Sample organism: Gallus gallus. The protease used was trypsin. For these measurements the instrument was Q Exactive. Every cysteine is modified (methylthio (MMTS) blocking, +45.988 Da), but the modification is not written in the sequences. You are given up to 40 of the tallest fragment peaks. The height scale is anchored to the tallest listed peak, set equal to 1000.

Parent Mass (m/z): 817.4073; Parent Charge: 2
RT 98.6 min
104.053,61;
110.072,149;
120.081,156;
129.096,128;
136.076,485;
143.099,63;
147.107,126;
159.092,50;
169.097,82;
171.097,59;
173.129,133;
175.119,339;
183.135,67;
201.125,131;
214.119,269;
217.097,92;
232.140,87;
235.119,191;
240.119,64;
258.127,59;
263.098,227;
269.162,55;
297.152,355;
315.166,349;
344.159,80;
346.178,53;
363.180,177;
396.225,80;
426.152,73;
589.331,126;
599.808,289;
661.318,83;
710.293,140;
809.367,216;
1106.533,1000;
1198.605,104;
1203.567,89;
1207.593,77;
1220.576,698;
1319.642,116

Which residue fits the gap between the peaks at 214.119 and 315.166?
The gap amounts to 101.047; the matching residue is threonine (T) at residue mass 101.048.

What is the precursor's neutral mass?
It is 1632.800 Da, since (m/z − 1.00728) × 2 gives that value.

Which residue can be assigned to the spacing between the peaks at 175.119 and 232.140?
The match is glycine (G): gap 57.021, residue mass 57.021.

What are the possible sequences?
1) VNTVNPTVVMTDMGR, probability 99%

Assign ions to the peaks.
1106.533 (y10+) | 1220.576 (y11+) | 297.152 (b3-H2O+) | 315.166 (b3+) | 175.119 (y1+) | 214.119 (b2+) | 809.367 (y7+) | 363.180 (y3+) | 710.293 (y6+) | 173.129 (internal TV-CO) | 201.125 (internal TV) | 1319.642 (y12+) | 232.140 (y2+) | 396.225 (b4-H2O+) | 104.053 (imm(M))